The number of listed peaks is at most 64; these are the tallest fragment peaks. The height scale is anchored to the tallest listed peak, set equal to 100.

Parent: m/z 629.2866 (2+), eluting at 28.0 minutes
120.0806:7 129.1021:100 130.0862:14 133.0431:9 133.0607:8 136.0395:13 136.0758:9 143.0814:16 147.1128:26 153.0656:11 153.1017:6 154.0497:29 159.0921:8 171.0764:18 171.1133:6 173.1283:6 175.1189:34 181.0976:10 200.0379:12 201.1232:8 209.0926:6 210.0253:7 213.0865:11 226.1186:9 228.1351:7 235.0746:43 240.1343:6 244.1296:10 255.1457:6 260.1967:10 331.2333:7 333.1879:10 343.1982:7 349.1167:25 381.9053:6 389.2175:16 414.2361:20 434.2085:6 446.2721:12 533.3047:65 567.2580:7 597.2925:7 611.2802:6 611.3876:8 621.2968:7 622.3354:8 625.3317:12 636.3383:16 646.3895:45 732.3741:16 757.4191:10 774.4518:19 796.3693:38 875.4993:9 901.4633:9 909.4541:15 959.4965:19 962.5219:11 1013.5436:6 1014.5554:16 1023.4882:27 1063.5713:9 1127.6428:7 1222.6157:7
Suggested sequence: SM[Oxidation]NLC[Carbamidomethyl]SM[Oxidation]AALK (prob. 99%)
Modified residues: oxidation on M2, carbamidomethylation on C5 and oxidation on M7; Molecular formula: C49H88N14O18S3; Calculated mass: 1256.5563 Da; Mass error: +1.9 ppm; Source protein: Complement component 6, duplicate 2 (LOC127370008, A0A8C4NZE6); Position in protein: 1008-1018; Organism: Dicentrarchus labrax; Neutral mass: 1256.559 Da
Matched peaks: 129.1021 y1-H2O, 130.0862 y1-NH3, 133.0431 imm C(cam), 147.1128 y1, 171.0764 b2-CH4SO, 235.0746 b2, 260.1967 y2, 331.2333 y3, 349.1167 b3, 636.3383 y6, 732.3741 y7-CH4SO, 796.3693 y7, 909.4541 y8, 959.4965 y9-CH4SO, 1023.4882 y9

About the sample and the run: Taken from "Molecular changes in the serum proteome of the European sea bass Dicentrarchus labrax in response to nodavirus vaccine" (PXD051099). Sample organism: Dicentrarchus labrax. The study characterises the serum proteome of European sea bass by shotgun proteomics and compares serum from fish vaccinated against red-spotted grouper nervous necrosis nodavirus (RGNNV) with serum from unvaccinated fish. Experimental condition: material: blood serum. Protease for the digest: trypsin. The peptides were measured on Orbitrap Exploris 480.